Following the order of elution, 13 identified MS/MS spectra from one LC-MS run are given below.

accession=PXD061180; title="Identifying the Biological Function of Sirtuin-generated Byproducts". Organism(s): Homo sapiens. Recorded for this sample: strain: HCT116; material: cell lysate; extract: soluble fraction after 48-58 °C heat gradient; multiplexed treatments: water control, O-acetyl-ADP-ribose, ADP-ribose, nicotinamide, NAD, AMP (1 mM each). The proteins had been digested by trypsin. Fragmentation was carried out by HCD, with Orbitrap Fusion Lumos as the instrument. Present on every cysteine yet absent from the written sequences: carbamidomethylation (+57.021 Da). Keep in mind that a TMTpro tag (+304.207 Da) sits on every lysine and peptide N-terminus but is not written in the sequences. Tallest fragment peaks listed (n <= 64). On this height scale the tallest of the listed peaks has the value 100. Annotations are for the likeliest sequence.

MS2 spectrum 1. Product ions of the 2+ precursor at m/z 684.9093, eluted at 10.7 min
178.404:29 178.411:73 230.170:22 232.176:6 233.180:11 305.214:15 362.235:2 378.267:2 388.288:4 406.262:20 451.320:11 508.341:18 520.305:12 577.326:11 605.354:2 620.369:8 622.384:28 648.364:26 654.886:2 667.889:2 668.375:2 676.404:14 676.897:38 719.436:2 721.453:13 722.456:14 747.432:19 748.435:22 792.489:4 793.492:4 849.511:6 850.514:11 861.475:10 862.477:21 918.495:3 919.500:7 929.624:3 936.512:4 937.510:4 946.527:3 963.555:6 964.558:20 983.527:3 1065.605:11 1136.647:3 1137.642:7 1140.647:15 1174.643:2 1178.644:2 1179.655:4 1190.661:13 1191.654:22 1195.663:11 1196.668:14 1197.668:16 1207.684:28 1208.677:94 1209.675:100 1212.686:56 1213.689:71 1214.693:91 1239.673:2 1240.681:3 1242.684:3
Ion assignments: 305.214 -> cleaved tag, 378.267 -> a1, 406.262 -> b1, 451.320 -> y1, 508.341 -> y2, 520.305 -> b2, 577.326 -> b3, 605.354 -> y3-NH3, 620.369 -> a4, 622.384 -> y3, 648.364 -> b4, 719.436 -> a5, 721.453 -> y4, 747.432 -> b5, 792.489 -> y5, 849.511 -> y6, 861.475 -> b6, 918.495 -> b7, 946.527 -> y7-NH3, 963.555 -> y7
Suggested sequence: TNGAVNGK (99%)

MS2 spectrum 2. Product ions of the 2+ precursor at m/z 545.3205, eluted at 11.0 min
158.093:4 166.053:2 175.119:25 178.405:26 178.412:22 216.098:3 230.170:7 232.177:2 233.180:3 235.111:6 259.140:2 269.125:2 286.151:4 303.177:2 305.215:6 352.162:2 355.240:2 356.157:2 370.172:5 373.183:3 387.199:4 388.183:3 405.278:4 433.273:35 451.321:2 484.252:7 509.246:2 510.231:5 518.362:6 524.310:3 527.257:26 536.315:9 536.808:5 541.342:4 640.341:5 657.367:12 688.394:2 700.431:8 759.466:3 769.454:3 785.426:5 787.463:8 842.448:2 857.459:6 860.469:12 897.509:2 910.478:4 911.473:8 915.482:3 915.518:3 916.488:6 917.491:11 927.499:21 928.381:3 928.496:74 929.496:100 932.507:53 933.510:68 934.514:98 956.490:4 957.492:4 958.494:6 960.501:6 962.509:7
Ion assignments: 158.093 -> y1-NH3, 175.119 -> y1, 286.151 -> y2-NH3, 303.177 -> y2, 305.215 -> cleaved tag, 370.172 -> int(PGSQ), 373.183 -> y3-NH3, 405.278 -> a1, 433.273 -> b1, 518.362 -> a2, 527.257 -> y5-NH3, 536.315 -> parent-H2O²⁺, 536.808 -> parent-NH3²⁺, 640.341 -> y6-NH3, 657.367 -> y6, 700.431 -> b4, 759.466 -> a5, 769.454 -> b5-H2O, 787.463 -> b5, 897.509 -> b6-H2O, 915.518 -> b6
Suggested sequence: QLPGSQR (85%)

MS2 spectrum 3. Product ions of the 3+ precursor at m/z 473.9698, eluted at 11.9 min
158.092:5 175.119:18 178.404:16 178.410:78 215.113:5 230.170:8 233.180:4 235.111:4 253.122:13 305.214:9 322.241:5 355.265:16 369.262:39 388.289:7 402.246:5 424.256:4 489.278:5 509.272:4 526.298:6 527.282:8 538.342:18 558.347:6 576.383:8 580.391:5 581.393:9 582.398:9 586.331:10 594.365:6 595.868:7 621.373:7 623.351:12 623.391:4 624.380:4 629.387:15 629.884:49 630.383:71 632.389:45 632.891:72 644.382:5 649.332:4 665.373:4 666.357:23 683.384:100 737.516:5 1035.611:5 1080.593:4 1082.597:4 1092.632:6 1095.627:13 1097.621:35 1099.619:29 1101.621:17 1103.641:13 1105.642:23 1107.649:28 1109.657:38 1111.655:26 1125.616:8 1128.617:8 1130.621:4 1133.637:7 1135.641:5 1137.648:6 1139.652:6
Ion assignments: 158.092 -> y1-NH3, 175.119 -> y1, 215.113 -> y2-NH3, 305.214 -> cleaved tag, 369.262 -> b1²⁺, 402.246 -> y4, 489.278 -> y5, 509.272 -> int(PPSGIG), 538.342 -> b5²⁺, 586.331 -> y6, 623.391 -> b7²⁺, 665.373 -> y7-H2O, 666.357 -> y7-NH3, 683.384 -> y7, 737.516 -> b1
Suggested sequence: KPPSGIGR (99%)

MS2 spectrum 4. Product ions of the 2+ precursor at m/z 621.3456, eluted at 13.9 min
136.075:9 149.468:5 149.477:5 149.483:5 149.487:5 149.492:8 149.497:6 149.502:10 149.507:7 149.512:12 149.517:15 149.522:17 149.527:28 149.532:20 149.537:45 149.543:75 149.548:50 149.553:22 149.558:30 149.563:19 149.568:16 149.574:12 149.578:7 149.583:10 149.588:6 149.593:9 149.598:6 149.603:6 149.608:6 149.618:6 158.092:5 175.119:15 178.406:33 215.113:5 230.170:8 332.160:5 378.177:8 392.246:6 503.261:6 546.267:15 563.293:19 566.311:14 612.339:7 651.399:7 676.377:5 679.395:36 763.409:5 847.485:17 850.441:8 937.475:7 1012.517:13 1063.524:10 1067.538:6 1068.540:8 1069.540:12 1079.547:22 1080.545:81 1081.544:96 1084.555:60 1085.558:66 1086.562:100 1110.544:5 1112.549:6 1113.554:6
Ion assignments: 136.075 -> immonium Y, 158.092 -> y1-NH3, 175.119 -> y1, 215.113 -> y2-NH3, 378.177 -> y3-NH3, 392.246 -> b1, 546.267 -> y5-NH3, 563.293 -> y5, 566.311 -> b3, 612.339 -> parent-H2O²⁺, 651.399 -> a4, 676.377 -> y6, 679.395 -> b4, 763.409 -> y7, 847.485 -> b6, 850.441 -> y8
Suggested sequence: SSSLPAYGR (90%)

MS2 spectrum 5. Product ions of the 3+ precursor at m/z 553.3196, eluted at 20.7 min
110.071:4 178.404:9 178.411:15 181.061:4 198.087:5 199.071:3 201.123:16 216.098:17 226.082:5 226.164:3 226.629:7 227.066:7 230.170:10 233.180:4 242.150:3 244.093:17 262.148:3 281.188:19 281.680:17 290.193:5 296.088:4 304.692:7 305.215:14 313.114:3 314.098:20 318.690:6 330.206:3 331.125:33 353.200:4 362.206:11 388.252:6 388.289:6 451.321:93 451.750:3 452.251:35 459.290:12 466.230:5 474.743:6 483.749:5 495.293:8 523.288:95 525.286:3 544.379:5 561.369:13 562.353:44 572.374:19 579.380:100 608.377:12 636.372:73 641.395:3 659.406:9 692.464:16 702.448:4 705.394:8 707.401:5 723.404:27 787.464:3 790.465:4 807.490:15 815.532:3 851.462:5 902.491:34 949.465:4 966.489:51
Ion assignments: 198.087 -> int(SQ-H2O), 201.123 -> int(LS), 216.098 -> int(SQ), 226.164 -> y1²⁺, 242.150 -> int(IQ), 244.093 -> int(QD), 281.680 -> y2-NH3²⁺, 290.193 -> y2²⁺, 305.215 -> cleaved tag, 313.114 -> int(SQD-H2O), 331.125 -> int(SQD), 451.321 -> y1, 452.251 -> b1, 459.290 -> b2-CH4SO, 495.293 -> a2, 523.288 -> b2, 561.369 -> y2-H2O, 562.353 -> y2-NH3, 572.374 -> b3-CH4SO, 579.380 -> y2, 608.377 -> a3, 636.372 -> b3, 659.406 -> b4-CH4SO, 692.464 -> y3, 705.394 -> b4-H2O, 723.404 -> b4, 787.464 -> b5-CH4SO, 790.465 -> y4-NH3, 807.490 -> y4, 851.462 -> b5, 902.491 -> b6-CH4SO, 949.465 -> b6-NH3, 966.489 -> b6
Suggested sequence: M[Oxidation]ALSQDIQK (99%)

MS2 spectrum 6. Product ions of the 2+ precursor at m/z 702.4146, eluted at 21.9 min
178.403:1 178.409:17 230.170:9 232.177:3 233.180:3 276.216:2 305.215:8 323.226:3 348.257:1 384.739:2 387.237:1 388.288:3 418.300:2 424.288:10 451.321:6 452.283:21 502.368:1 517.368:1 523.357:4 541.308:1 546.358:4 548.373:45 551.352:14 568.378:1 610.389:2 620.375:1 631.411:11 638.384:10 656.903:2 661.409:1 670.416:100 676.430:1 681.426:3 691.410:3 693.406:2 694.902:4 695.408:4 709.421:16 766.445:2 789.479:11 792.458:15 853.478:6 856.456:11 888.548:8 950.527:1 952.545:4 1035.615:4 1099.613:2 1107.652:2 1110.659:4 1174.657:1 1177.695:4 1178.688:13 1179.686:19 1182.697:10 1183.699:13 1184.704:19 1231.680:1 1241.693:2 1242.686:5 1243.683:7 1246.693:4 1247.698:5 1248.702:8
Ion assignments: 305.215 -> cleaved tag, 424.288 -> a1, 451.321 -> y1, 452.283 -> b1, 523.357 -> a2, 548.373 -> y2, 551.352 -> b2, 610.389 -> a3, 620.375 -> b3-H2O, 631.411 -> y3-CH4SO, 638.384 -> b3, 670.416 -> parent-CH4SO²⁺, 681.426 -> a4, 691.410 -> b4-H2O, 693.406 -> parent-H2O²⁺, 695.408 -> y3, 709.421 -> b4, 766.445 -> y4, 789.479 -> y5-CH4SO, 792.458 -> b5-CH4SO, 853.478 -> y5, 856.456 -> b5, 888.548 -> y6-CH4SO, 952.545 -> y6
Suggested sequence: FVSAM[Oxidation]PK (99%)

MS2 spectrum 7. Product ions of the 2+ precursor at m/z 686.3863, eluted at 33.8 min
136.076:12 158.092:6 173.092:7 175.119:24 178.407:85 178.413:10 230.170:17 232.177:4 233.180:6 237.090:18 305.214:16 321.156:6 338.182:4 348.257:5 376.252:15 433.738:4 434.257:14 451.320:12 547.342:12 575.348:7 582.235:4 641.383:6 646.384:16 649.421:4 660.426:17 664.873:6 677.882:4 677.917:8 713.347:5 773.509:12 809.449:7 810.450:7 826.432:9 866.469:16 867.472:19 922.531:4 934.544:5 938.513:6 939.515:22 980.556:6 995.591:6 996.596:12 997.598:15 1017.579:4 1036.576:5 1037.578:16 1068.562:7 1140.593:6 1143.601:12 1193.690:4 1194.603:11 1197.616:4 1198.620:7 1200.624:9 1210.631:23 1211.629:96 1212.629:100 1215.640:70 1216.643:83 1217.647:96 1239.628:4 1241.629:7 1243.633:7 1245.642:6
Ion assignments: 136.076 -> immonium Y, 158.092 -> y1-NH3, 175.119 -> y1, 305.214 -> cleaved tag, 321.156 -> y2-NH3, 338.182 -> y2, 434.257 -> b1, 547.342 -> b2, 582.235 -> y4-NH3, 660.426 -> b3, 773.509 -> b4, 938.513 -> y7
Suggested sequence: EIIICTYR (90%)

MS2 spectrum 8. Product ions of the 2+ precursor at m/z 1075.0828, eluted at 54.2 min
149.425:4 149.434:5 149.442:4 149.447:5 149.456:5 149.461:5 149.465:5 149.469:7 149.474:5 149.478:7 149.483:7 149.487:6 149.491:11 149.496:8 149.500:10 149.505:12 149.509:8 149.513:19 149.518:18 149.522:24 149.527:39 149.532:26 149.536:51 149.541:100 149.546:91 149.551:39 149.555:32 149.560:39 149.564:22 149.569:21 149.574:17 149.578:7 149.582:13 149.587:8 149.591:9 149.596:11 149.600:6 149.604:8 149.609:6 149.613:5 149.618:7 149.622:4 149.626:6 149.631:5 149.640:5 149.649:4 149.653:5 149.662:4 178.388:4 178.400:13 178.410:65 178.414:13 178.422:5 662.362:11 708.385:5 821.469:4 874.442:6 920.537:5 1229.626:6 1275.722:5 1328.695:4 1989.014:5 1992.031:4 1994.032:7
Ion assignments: 662.362 -> y5, 708.385 -> b4, 821.469 -> b5, 874.442 -> y7, 920.537 -> b6, 1229.626 -> y10, 1275.722 -> b9, 1328.695 -> y11
Suggested sequence: STSQLVNLQPDYINPR (90%)

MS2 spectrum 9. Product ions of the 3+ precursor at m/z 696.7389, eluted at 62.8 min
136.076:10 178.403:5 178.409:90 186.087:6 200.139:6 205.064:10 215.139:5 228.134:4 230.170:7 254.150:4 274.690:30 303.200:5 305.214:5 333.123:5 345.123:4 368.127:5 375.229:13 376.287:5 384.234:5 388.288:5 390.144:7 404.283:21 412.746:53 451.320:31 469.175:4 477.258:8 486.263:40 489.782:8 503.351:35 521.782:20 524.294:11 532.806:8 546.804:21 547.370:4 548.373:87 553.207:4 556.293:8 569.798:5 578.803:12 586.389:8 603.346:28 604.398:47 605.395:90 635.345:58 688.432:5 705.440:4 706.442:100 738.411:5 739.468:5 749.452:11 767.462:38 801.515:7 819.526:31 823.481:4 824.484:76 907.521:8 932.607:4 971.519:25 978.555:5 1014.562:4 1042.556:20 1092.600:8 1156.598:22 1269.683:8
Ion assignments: 136.076 -> immonium Y, 186.087 -> int(AN), 200.139 -> int(NL-CO), 205.064 -> int(GM[Oxidation]), 215.139 -> int(LT), 228.134 -> int(NL), 274.690 -> y2²⁺, 303.200 -> y3²⁺, 305.214 -> cleaved tag, 333.123 -> int(M[Oxidation]AN), 368.127 -> int(YGM[Oxidation]), 376.287 -> a1, 390.144 -> int(GM[Oxidation]AN), 404.283 -> b1, 451.320 -> y1, 469.175 -> int(TYGM[Oxidation]), 503.351 -> b2, 548.373 -> y2, 586.389 -> b3-H2O, 604.398 -> b3, 605.395 -> y3, 688.432 -> y4-H2O, 706.442 -> y4, 739.468 -> a4, 749.452 -> b4-H2O, 767.462 -> b4, 801.515 -> y5-H2O, 819.526 -> y5, 824.484 -> b5, 907.521 -> b6-CH4SO, 932.607 -> y6, 971.519 -> b6, 978.555 -> b7-CH4SO, 1014.562 -> a7, 1042.556 -> b7, 1092.600 -> b8-CH4SO, 1156.598 -> b8, 1269.683 -> b9
Suggested sequence: VVTYGM[Oxidation]ANLLTGPK (99%)

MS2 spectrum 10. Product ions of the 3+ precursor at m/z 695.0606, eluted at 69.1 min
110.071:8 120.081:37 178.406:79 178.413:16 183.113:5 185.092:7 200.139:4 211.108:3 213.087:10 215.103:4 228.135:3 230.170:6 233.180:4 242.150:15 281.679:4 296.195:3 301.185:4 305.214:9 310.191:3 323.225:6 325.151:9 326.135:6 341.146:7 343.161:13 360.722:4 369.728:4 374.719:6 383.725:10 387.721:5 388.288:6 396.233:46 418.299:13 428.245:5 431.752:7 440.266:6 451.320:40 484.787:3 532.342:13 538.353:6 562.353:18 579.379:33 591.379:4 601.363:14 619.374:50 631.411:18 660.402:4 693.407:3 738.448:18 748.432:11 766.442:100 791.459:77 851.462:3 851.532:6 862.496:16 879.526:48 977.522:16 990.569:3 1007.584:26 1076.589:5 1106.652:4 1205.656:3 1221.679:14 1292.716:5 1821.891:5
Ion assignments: 120.081 -> immonium F, 185.092 -> int(PD-CO), 200.139 -> int(QV-CO), 213.087 -> int(PD), 215.103 -> int(VD), 228.135 -> int(QV), 242.150 -> int(IQ), 281.679 -> y2-NH3²⁺, 305.214 -> cleaved tag, 341.146 -> int(PDQ), 343.161 -> int(QVD), 387.721 -> y4-NH3²⁺, 396.233 -> y4²⁺, 418.299 -> b1, 431.752 -> y5²⁺, 451.320 -> y1, 532.342 -> b2, 562.353 -> y2-NH3, 579.379 -> y2, 591.379 -> a3, 601.363 -> b3-H2O, 619.374 -> b3, 738.448 -> a4, 748.432 -> b4-H2O, 766.442 -> b4, 791.459 -> y4, 851.532 -> a5, 862.496 -> y5, 879.526 -> b5, 977.522 -> y6, 1007.584 -> b6, 1076.589 -> y7, 1106.652 -> b7, 1221.679 -> b8, 1292.716 -> b9
Suggested sequence: LNSFIQVDAPDQK (99%)

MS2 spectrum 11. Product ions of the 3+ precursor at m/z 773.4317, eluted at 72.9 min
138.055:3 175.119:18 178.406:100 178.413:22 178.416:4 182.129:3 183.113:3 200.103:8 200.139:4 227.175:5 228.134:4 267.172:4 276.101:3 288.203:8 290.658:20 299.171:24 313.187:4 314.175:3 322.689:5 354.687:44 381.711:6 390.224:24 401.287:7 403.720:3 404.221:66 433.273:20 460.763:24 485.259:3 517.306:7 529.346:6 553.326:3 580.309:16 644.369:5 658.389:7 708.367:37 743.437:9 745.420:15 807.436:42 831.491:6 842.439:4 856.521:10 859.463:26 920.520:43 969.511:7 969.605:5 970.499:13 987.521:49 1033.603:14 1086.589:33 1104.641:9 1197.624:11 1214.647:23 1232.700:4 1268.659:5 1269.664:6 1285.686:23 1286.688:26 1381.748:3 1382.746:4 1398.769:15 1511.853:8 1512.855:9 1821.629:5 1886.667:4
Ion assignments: 175.119 -> y1, 200.103 -> int(AQ), 200.139 -> int(QV-CO), 227.175 -> int(LL), 228.134 -> int(QV), 276.101 -> int(M[Oxidation]Q), 288.203 -> y2, 299.171 -> int(AQV), 313.187 -> int(LAQ), 401.287 -> y3, 433.273 -> b1, 485.259 -> y8-H2O²⁺, 529.346 -> y4, 580.309 -> b2, 644.369 -> b3-CH4SO, 658.389 -> y5, 708.367 -> b3, 743.437 -> b4-CH4SO, 745.420 -> y6, 807.436 -> b4, 842.439 -> y7-NH3, 856.521 -> b5-CH4SO, 859.463 -> y7, 920.520 -> b5, 969.511 -> y8-H2O, 969.605 -> b6-CH4SO, 970.499 -> y8-NH3, 987.521 -> y8, 1033.603 -> b6, 1086.589 -> y9, 1104.641 -> b7, 1197.624 -> y10-NH3, 1214.647 -> y10, 1232.700 -> b8, 1268.659 -> y11-NH3, 1269.664 -> y11-NH3+i, 1285.686 -> y11, 1286.688 -> y11+i, 1381.748 -> y12-NH3, 1382.746 -> y12-NH3+i, 1398.769 -> y12, 1511.853 -> y13, 1512.855 -> y13+i
Suggested sequence: QM[Oxidation]QVLLAQVQNSEQLLR (99%)

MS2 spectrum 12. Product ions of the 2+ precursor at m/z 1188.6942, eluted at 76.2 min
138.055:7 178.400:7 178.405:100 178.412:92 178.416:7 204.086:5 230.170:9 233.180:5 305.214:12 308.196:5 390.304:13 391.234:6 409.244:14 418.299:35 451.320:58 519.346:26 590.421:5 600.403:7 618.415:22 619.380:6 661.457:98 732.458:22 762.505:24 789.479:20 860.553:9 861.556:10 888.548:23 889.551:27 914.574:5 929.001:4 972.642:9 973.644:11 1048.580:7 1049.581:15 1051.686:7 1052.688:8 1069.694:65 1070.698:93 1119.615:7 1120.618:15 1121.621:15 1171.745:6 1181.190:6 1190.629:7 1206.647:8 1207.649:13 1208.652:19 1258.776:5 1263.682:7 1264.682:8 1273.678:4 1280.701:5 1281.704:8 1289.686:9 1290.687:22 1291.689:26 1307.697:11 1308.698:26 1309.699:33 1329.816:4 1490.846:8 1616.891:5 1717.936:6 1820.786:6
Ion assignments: 305.214 -> cleaved tag, 308.196 -> int(PPL), 390.304 -> a1, 409.244 -> int(TPPL), 418.299 -> b1, 451.320 -> y1, 519.346 -> b2, 590.421 -> a3, 600.403 -> b3-H2O, 618.415 -> b3, 619.380 -> int(PPLTPI), 661.457 -> y3, 732.458 -> b4, 762.505 -> y4, 789.479 -> b5, 860.553 -> a6, 888.548 -> b6, 972.642 -> y6, 1048.580 -> b7, 1051.686 -> y7-H2O, 1052.688 -> y7-H2O+i, 1069.694 -> y7, 1119.615 -> b8, 1206.647 -> b9, 1289.686 -> b10-H2O, 1307.697 -> b10
Suggested sequence: LTVNGVCASTPPLTPIK (99%)

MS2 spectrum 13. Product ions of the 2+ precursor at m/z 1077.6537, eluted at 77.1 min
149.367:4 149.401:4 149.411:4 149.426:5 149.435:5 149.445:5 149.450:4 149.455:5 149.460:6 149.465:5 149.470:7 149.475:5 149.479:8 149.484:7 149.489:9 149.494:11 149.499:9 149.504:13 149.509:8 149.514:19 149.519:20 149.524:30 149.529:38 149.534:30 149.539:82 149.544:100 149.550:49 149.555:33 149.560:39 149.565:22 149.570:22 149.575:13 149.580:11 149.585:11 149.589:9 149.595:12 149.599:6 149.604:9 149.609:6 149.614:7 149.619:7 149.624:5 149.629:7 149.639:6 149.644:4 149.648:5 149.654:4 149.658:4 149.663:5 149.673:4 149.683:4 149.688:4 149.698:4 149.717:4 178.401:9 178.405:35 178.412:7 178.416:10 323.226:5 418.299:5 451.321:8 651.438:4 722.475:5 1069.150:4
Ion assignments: 418.299 -> b1, 451.321 -> y1, 651.438 -> y3, 722.475 -> y4, 1069.150 -> parent-NH3²⁺
Suggested sequence: LTGSQLSITQVASIK (90%)